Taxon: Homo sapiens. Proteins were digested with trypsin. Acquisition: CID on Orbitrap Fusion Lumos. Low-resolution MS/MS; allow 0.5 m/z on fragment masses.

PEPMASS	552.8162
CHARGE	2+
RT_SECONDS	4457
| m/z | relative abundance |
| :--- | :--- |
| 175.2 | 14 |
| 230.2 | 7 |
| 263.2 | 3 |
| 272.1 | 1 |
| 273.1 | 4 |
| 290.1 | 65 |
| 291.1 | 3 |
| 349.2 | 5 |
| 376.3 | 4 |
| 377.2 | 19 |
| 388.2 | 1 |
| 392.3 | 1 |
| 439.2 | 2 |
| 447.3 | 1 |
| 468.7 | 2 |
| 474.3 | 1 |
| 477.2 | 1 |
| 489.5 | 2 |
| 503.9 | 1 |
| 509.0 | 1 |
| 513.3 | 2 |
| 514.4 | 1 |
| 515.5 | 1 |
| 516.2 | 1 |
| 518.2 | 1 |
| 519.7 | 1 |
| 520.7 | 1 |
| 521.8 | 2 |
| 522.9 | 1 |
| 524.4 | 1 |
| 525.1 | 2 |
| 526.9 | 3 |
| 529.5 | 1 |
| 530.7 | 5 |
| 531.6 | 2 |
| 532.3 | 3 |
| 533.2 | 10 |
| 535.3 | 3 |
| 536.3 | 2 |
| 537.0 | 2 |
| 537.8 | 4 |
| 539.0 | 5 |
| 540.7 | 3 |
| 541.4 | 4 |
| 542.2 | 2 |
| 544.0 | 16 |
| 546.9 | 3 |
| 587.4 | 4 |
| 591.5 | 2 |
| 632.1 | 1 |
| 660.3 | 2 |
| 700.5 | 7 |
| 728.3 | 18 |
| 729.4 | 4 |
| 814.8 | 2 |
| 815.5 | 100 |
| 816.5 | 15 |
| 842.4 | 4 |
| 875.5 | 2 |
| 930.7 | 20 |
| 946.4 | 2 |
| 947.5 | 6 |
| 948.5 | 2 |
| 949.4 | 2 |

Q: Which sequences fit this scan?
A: [+229.1629]-FPIIDDR
How sure: 99%

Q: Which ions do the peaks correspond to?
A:
b5: 815.5
y2: 290.1
b6: 930.7
b1: 377.2
y6: 728.3
parent-H2O²⁺: 544.0
b5 iso1: 816.5
y1: 175.2
b4: 700.5
a1: 349.2
y6 iso1: 729.4
b3: 587.4
y2-NH3: 273.1